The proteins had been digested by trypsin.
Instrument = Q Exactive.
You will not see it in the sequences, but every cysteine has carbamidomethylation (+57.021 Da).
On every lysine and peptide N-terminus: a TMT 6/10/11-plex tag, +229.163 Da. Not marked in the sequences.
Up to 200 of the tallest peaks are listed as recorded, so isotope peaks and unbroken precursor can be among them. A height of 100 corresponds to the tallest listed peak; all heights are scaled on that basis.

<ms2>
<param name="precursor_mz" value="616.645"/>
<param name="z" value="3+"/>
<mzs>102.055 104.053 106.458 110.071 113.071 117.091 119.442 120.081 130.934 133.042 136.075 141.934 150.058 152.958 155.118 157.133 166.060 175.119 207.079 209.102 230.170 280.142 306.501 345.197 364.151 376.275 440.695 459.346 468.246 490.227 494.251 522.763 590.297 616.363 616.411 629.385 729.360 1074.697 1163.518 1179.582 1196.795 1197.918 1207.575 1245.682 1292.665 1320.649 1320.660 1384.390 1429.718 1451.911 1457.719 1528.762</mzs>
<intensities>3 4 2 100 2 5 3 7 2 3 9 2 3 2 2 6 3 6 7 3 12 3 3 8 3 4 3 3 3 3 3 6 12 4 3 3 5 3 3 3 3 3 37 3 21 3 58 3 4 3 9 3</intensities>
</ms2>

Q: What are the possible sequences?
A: DIRDEEGYLHALGM (very strong)

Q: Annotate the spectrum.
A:
imm. E: 102.055
imm. M: 104.053
imm. H: 110.071
imm. Y: 136.075
y(1): 150.058
y(2): 207.079
internal HA: 209.102
cleaved tag: 230.170
b(1): 345.197
b(6)²⁺: 494.251
b(7)²⁺: 522.763
b(10)²⁺: 729.360
a(8): 1179.582
b(8): 1207.575
a(9): 1292.665
b(9): 1320.660
a(10): 1429.718
b(10): 1457.719
b(11): 1528.762

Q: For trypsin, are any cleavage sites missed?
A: 1: after R3.

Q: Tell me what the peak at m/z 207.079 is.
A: mz=207.079; ion=y(2); description=the last 2 residues (GM), charge 1+